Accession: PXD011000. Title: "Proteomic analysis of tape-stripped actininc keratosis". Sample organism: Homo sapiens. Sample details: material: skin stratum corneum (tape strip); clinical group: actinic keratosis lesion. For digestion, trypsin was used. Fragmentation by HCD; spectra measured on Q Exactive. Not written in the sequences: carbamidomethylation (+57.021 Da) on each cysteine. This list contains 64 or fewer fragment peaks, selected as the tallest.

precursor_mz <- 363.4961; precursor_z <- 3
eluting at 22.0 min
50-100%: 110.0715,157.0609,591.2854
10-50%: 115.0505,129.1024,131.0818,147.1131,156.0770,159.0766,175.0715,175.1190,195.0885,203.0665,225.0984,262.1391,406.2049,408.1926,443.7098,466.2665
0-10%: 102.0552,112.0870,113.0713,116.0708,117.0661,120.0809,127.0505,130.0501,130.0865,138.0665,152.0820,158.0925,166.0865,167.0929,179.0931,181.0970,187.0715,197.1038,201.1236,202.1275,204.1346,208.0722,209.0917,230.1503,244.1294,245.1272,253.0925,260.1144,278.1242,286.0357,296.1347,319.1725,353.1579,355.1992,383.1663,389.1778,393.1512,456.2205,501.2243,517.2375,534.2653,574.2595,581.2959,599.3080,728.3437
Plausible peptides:
- SDASHGQSGSR | 99%
PTMs: none | Chemical formula: C40H65N17O19 | Monoisotopic mass: 1087.4643 Da | Error: +2.0 ppm | Matched intensity: 58% | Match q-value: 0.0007 | Protein: Filaggrin (FLG, P20930) | Protein's organism: Homo sapiens
Ions assigned: 175.1190 y(1); 319.1725 y(3); 406.2049 y(4); 534.2653 y(5); 591.2854 y(6); 728.3437 y(7); 408.1926 y(8)(2+); 443.7098 y(9)(2+); 501.2243 y(10)(2+); 203.0665 b(2); 158.0925 y(1)-NH3; 245.1272 y(2)-NH3; 389.1778 y(4)-NH3; 517.2375 y(5)-NH3; 574.2595 y(6)-NH3; 175.0715 a(2); 131.0818 int(AS-CO); 159.0766 int(AS); 167.0929 int(HG-CO); 187.0715 int(DA); 195.0885 int(HG); 197.1038 int(SH-CO); 225.0984 int(SH); 278.1242 int(ASH-H2O); 296.1347 int(ASH); 353.1579 int(ASHG); 110.0715 imm(H); 112.0870 imm(R-NH3)